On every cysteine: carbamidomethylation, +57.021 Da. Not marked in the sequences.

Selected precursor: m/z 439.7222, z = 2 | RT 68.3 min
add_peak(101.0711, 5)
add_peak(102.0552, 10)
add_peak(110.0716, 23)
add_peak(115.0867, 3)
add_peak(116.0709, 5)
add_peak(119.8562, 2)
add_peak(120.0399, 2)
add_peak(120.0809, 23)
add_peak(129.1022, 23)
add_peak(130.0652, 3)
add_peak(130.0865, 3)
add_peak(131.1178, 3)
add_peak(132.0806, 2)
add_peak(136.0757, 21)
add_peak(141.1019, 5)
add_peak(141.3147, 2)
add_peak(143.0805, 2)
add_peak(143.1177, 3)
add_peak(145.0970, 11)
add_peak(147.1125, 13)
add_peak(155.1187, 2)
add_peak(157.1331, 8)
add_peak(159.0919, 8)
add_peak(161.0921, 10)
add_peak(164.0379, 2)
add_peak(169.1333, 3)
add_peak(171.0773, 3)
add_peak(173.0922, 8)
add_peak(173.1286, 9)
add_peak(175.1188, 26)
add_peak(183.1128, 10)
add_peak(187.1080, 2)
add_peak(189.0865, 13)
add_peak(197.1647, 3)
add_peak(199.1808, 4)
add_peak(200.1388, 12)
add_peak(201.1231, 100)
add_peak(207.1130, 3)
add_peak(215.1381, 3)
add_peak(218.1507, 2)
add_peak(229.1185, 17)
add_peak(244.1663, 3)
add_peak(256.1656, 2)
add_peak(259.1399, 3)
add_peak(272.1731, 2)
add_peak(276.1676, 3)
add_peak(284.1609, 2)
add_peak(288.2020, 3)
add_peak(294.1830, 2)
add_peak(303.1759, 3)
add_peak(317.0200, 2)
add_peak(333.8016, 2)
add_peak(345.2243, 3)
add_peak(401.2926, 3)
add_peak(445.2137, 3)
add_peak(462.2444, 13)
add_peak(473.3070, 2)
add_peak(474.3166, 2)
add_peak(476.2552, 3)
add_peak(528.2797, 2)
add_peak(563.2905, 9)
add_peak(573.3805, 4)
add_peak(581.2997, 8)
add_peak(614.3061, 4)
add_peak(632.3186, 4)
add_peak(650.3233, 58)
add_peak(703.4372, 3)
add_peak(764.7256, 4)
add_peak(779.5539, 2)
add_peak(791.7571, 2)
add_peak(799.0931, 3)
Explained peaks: {"175.1188": "y1", "276.1676": "y2", "462.2444": "y3", "563.2905": "y4", "650.3233": "y5", "229.1185": "b2", "259.1399": "y2-NH3", "445.2137": "y3-NH3", "632.3186": "y5-H2O", "201.1231": "a2", "161.0921": "int ST-CO", "171.0773": "int ST-H2O", "189.0865": "int ST", "159.0919": "W immonium"}
First choice: DLSTWTR
Chance of being right: 98%
Not ruled out: n/a
Molecular formula: C38H59N11O13
Monoisotopic mass: 877.4294 Da
Explained intensity: 47%
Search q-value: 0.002
From protein: Beta-2-syntrophin (Sntb2, Q61235)
Residues: 404-410
Species: Mus musculus
Precursor neutral mass: 877.430 Da

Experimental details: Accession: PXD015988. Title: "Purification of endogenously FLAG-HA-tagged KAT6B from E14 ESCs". The sample was sourced from Mus musculus. Recorded for this sample: strain: E14 embryonic stem cells; material: nuclear extract; genotype: endogenous N-terminal FLAG-HA-tagged Kat6b; treatment: FLAG affinity purification, bait KAT6B; extract: anti-FLAG pull-down eluate, in-gel trypsin digest. Cleaved with trypsin. The instrument in this experiment was Orbitrap Fusion Lumos; ions were fragmented by HCD.